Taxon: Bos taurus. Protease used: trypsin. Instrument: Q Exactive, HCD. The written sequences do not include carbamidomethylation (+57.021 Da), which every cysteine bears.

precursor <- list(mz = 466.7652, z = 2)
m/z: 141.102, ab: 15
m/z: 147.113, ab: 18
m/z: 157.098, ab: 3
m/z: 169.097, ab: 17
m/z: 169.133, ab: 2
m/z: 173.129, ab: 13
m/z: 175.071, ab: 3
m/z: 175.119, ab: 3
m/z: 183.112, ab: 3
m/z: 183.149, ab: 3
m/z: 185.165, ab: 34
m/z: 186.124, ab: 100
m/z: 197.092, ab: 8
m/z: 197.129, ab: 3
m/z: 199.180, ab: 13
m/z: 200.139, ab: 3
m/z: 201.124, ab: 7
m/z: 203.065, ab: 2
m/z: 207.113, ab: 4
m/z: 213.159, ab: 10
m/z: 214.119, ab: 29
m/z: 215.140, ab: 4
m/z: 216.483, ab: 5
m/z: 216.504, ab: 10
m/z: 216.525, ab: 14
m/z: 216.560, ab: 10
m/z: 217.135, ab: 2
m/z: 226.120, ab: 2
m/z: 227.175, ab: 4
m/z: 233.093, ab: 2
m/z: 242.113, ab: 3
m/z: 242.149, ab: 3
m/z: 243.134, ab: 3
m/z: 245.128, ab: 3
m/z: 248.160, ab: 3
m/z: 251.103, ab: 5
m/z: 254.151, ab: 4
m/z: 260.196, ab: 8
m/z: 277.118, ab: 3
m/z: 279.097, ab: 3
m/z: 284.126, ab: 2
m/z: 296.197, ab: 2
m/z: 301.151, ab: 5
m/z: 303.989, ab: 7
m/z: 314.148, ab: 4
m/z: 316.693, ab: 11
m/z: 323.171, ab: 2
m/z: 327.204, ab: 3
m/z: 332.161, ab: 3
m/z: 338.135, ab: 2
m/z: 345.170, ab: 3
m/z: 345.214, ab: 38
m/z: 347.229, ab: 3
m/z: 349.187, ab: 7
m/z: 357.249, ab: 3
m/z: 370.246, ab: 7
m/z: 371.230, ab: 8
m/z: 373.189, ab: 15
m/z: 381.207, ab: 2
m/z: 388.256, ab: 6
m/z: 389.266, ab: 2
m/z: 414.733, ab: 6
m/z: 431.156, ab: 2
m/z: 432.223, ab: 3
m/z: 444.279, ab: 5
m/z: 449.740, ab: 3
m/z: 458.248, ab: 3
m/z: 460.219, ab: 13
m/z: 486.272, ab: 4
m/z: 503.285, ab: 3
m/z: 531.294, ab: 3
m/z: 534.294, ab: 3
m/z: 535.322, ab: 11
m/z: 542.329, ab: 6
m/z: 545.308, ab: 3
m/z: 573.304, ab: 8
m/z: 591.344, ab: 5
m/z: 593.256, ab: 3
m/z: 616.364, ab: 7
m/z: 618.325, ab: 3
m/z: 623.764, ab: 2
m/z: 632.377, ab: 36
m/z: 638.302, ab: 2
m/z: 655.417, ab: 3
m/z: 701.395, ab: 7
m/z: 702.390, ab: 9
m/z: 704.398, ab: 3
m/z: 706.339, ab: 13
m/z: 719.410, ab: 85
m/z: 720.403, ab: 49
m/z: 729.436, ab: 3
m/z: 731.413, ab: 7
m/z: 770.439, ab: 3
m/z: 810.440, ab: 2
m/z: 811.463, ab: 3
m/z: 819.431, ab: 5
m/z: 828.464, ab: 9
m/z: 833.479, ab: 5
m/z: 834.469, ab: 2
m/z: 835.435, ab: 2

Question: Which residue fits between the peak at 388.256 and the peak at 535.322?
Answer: For a gap of 147.066, the match is phenylalanine (F), with residue mass 147.068.

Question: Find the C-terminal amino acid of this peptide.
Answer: Lysine [K].

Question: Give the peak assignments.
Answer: y1 = 147.11, y2 = 260.20, y3 = 388.26, y4 = 535.32, y5 = 632.38, y5(2+) = 316.69, y6 = 719.41, b2 = 214.12, b3 = 301.15, y3-18 = 370.25, y3-17 = 371.23, y6-18 = 701.40, y6-17 = 702.39, b2-17 = 197.09, b3-17 = 284.13, a2 = 186.12, parent-17(2+) = 458.25, int(PF-28) = 217.14, int(QL) = 242.15, int(PF) = 245.13, int(SPF-18) = 314.15, int(SPF) = 332.16, int(PFQ) = 373.19, int(SPFQ) = 460.22, int(PFQL) = 486.27

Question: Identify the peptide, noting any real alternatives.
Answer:
#1 NVSPFQLK 99%

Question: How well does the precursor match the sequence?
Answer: The expected m/z is 466.7636, making the error +3.4 ppm.

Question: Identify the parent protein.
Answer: SWI/SNF related, matrix associated, actin dependent regulator of chromatin, subfamily a, member 1 (SMARCA1, A0AAA9T5D6), residues 116 to 123.